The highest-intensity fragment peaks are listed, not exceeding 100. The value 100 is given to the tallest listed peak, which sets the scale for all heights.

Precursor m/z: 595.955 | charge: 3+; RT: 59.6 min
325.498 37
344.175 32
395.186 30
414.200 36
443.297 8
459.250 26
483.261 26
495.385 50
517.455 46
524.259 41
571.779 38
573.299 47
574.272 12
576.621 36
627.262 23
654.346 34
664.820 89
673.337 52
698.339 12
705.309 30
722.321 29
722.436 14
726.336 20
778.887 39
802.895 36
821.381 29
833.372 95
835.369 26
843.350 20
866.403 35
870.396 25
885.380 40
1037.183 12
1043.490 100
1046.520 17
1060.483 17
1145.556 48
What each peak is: {"y3 +HFR": 459.250, "y4 +D": 574.272, "y5 +V": 673.337, "y6 +C[+57.0215]": 833.372, "y8 +PL": 1043.490, "y9(2+) +V": 571.779, "y11(2+) +AD": 664.820, "b3 +ETL": 344.175, "b6-NH3": 627.262, "b7-NH3": 726.336, "PLC[+57.0215]VDH internal": 722.321}
Sequences that fit:
  ETLNADVPLC[+57.0215]VDHFR (0.99)
Chemical formula: C77H120N22O25S
Intensity explained: 40%
Backbone bonds with an ion: 8 of 14
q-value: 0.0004
Neutral mass: 1784.843 Da
Order taken from the database: E1-L3, A5-D6, P8-L9, H13-R15

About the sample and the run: The digesting enzyme was trypsin. The spectra were recorded on timsTOF Pro.